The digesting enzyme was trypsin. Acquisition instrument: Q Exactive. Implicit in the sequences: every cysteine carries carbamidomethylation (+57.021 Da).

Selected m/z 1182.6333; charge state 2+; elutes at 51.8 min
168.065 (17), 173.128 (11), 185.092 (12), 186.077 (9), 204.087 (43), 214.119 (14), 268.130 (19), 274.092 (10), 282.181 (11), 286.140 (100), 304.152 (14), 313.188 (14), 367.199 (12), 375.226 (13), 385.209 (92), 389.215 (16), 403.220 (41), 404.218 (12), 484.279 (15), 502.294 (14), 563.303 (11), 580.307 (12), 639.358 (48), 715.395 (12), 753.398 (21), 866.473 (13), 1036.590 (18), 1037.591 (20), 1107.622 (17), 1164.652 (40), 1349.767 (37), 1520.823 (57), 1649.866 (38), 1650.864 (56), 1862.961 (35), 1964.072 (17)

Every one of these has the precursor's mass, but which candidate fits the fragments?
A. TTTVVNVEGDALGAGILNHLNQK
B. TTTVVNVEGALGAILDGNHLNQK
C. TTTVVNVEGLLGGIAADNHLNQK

The answer is A, TTTVVNVEGDALGAGILNHLNQK. Counting the matched b and y ions gives 14 for A, 10 for B and 10 for C.

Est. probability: 0.99
Ion assignments:
m/z 286.140: b3-H2O
m/z 385.209: b4-H2O
m/z 1520.823: y15
m/z 1650.864: y16 iso1
m/z 639.358: y5
m/z 403.220: b4
m/z 1164.652: y11
m/z 1649.866: y16
m/z 1862.961: b19
m/z 753.398: y6
m/z 1037.591: y9 iso1
m/z 1036.590: y9
m/z 1107.622: y10
m/z 389.215: y3
m/z 484.279: b5-H2O
m/z 304.152: b3
m/z 313.188: int(VVN)
m/z 502.294: b5
m/z 214.119: int(VN)
m/z 866.473: y7
m/z 375.226: a4
m/z 185.092: b2-H2O
m/z 715.395: b7